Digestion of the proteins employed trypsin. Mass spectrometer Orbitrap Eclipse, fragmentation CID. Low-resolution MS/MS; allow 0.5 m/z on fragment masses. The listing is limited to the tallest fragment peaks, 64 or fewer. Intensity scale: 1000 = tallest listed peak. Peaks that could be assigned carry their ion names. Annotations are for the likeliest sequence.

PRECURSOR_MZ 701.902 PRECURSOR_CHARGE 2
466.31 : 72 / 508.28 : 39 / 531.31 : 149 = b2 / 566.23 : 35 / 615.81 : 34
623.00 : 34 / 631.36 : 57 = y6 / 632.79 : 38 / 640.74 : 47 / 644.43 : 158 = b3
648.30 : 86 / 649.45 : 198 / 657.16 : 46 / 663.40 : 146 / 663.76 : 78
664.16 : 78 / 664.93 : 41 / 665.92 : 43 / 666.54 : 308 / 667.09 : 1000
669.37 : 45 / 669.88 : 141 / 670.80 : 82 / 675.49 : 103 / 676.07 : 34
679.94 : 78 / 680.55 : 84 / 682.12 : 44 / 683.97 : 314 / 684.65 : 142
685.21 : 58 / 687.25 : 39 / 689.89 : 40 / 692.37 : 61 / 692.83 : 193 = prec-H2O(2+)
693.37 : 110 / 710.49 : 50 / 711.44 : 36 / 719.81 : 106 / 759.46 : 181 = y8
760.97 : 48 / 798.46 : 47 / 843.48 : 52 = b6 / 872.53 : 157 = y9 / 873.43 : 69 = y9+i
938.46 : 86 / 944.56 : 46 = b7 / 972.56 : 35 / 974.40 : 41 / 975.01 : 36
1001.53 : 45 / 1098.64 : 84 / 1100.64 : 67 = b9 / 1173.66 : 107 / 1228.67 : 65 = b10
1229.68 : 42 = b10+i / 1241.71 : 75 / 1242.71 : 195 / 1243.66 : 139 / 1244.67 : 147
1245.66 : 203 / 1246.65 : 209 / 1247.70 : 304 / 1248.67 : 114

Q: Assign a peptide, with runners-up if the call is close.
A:
#1 (+304.21)-PEIGAATGVQR | very strong, 99%

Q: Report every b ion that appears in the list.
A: b2, b3, b6, b7, b9 and b10.

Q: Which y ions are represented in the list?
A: y6, y8 and y9.

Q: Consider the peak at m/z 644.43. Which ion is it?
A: m/z 644.43 is due to b3, that is, the first 3 residues (PEI), charge 1+.

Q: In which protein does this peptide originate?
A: Glutathione hydrolase proenzyme (ggt, A0ABY3WID2), residues 567 to 577; number of other genes with the same peptide: 1.